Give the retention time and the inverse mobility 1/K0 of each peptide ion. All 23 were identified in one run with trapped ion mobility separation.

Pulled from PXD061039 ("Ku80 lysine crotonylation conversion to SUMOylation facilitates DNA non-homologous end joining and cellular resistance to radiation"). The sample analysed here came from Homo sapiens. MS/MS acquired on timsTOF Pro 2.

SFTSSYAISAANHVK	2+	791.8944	22.9	1.147
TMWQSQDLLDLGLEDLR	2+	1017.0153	81.6	1.188
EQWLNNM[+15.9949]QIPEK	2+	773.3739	27.9	1.035
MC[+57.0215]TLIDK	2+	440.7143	13.7	0.809
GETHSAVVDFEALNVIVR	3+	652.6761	62.9	0.944
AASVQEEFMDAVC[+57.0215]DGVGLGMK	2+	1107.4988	78.3	1.273
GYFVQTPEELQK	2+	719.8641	34.6	1.013
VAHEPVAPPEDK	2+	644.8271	6.6	0.972
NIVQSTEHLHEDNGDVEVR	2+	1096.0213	19.2	1.212
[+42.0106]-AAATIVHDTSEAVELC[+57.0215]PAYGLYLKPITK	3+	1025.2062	78.5	1.166
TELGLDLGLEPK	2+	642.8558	53.8	0.986
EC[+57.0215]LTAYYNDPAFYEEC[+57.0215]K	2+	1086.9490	48.0	1.206
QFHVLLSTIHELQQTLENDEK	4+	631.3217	72.9	0.890
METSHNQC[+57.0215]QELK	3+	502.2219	0.7	0.775
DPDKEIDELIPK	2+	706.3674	44.5	1.006
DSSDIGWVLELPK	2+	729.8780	75.7	1.023
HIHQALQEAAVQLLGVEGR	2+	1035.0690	49.1	1.212
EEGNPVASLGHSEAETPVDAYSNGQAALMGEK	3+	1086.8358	51.3	1.079
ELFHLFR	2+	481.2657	41.6	0.849
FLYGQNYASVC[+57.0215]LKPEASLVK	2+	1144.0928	51.3	1.284
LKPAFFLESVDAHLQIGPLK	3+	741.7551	72.1	0.968
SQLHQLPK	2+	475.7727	3.1	0.837
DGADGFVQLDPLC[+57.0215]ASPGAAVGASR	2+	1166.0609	68.0	1.256